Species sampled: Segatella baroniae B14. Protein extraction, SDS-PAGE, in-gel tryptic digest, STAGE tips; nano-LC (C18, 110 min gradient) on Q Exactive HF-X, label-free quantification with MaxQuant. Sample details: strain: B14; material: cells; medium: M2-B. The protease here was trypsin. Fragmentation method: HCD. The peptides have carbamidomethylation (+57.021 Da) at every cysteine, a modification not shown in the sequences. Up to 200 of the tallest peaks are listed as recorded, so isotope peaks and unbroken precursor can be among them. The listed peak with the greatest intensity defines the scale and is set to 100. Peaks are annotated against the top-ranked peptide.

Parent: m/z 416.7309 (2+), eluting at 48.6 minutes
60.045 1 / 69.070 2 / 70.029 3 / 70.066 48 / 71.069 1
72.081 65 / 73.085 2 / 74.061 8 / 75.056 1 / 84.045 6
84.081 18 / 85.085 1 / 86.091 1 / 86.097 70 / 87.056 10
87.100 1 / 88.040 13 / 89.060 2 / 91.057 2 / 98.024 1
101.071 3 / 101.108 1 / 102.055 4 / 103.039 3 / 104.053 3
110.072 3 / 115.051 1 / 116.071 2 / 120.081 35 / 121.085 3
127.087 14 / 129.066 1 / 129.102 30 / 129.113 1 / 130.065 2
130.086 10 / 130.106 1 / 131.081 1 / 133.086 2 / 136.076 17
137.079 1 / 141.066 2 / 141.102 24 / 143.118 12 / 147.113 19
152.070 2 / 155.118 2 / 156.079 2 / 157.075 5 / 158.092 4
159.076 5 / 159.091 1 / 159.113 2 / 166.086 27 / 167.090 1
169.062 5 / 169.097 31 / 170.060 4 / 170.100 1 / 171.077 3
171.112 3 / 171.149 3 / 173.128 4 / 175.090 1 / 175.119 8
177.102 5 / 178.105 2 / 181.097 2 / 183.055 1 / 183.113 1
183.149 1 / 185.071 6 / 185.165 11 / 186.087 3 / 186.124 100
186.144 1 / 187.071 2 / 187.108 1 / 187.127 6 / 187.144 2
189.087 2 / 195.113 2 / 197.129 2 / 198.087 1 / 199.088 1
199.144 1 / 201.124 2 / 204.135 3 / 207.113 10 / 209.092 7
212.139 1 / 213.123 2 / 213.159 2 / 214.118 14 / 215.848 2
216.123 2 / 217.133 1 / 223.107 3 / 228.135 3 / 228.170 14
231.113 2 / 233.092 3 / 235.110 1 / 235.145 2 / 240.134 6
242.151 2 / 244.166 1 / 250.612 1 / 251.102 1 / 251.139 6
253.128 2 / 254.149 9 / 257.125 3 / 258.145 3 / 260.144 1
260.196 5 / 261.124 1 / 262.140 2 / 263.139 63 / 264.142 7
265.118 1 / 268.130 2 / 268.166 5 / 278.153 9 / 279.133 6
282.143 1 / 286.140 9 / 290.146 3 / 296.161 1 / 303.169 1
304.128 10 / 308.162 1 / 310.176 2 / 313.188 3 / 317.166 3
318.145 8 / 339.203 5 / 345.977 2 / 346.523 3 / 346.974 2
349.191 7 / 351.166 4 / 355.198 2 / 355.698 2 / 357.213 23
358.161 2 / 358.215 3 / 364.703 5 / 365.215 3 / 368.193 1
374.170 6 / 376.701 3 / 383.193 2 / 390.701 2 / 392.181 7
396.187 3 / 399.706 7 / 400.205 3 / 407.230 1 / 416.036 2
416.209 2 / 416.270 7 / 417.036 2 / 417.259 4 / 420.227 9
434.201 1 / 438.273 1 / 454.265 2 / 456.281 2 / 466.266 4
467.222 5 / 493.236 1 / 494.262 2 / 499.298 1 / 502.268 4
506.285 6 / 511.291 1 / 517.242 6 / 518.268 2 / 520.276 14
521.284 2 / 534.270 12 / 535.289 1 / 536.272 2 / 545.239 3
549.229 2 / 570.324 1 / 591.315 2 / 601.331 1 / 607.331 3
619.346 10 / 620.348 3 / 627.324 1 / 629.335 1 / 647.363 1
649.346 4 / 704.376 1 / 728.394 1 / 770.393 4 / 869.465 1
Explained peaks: 70.066 = imm. P, 71.069 = imm. P M+1, 72.081 = imm. V, 73.085 = imm. V M+1, 84.045 = imm. E-H2O, 84.081 = imm. K-NH3, 85.085 = imm. K-NH3 M+1, 87.056 = a1, 101.108 = imm. K, 102.055 = imm. E, 120.081 = imm. F, 121.085 = imm. F M+1, 166.086 = y1, 167.090 = y1 M+1, 186.124 = a2, 212.139 = b4-H2O²⁺, 214.118 = b2, 263.139 = y2, 264.142 = y2 M+1, 296.161 = b3-NH3, 310.176 = y5²⁺, 313.188 = b3, 339.203 = internal-VKE-H2O, 355.198 = internal-KEP, 357.213 = internal-VKE, 358.215 = internal-VKE M+1, 374.170 = y3-H2O, 392.181 = y3, 454.265 = internal-VKEP, 456.281 = internal-VVKE, 502.268 = y4-H2O, 520.276 = y4, 521.284 = y4 M+1, 570.324 = b5, 601.331 = y5-H2O, 619.346 = y5, 620.348 = y5 M+1
Call: NVVKEPF - 0.95
Mods: none
Error: -2.2 ppm
Matched intensity: 41%
Source protein: Uncharacterized protein (PBR_2836, D8DT83)
Specificity: one end was not made by the enzyme
Order not shown by the fragments: N1-V2